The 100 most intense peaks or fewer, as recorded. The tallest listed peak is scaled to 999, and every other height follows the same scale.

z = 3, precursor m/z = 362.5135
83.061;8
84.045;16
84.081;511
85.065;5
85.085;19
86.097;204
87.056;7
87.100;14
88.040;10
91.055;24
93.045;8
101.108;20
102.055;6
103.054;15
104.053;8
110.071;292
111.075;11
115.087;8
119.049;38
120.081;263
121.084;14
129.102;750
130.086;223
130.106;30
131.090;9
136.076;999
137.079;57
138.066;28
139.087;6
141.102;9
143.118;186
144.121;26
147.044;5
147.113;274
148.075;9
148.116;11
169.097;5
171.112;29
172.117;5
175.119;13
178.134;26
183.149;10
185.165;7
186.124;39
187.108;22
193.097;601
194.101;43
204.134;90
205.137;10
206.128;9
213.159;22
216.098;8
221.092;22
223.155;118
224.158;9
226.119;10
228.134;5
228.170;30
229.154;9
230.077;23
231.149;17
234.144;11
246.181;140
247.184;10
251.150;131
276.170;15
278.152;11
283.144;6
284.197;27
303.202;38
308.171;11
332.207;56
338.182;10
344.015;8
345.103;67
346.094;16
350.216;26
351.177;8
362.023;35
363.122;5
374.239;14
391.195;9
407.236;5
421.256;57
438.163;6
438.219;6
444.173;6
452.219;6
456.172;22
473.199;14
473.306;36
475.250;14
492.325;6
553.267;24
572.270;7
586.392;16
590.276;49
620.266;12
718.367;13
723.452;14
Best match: GYFKDNDVK
Probability: 0.99
Runners-up: none found
Monoisotopic mass: 1084.5189 Da | Mass error: -0.2 ppm | Share of listed intensity explained: 68% | Cleavages seen: 6 of 8 | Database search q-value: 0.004 | Protein match: Oligopeptide-binding protein oppA (oppA, A0A0B6AJB9) | Residues: 362-370 | Taxon: Priestia megaterium
Interpreted peaks:
m/z 84.081: K-NH3 immonium
m/z 85.085: K-NH3 immonium isotope
m/z 87.056: N immonium
m/z 88.040: D immonium
m/z 101.108: K immonium
m/z 120.081: F immonium
m/z 121.084: F immonium isotope
m/z 129.102: y1-H2O
m/z 130.086: y1-NH3
m/z 130.106: y1-H2O isotope
m/z 131.090: y1-NH3 isotope
m/z 136.076: Y immonium
m/z 137.079: Y immonium isotope
m/z 147.113: y1
m/z 148.116: y1 isotope
m/z 193.097: a2
m/z 194.101: a2 isotope
m/z 221.092: b2
m/z 228.170: y2-H2O
m/z 229.154: y2-NH3
m/z 230.077: int. DN
m/z 246.181: y2
m/z 247.184: y2 isotope
m/z 276.170: int. FK
m/z 345.103: int. DND
m/z 351.177: y6-NH3 2+
m/z 391.195: int. FKD
m/z 444.173: int. DNDV
m/z 473.199: int. KDND
m/z 475.250: y4
m/z 572.270: y5-H2O
m/z 590.276: y5
m/z 718.367: y6

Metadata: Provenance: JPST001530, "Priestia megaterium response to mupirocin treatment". Organism: Priestia megaterium NBRC 15308 = ATCC 14581. Sample details: strain: NBRC 15308 (ATCC 14581). The sample was digested using trypsin. Instrument = Q Exactive.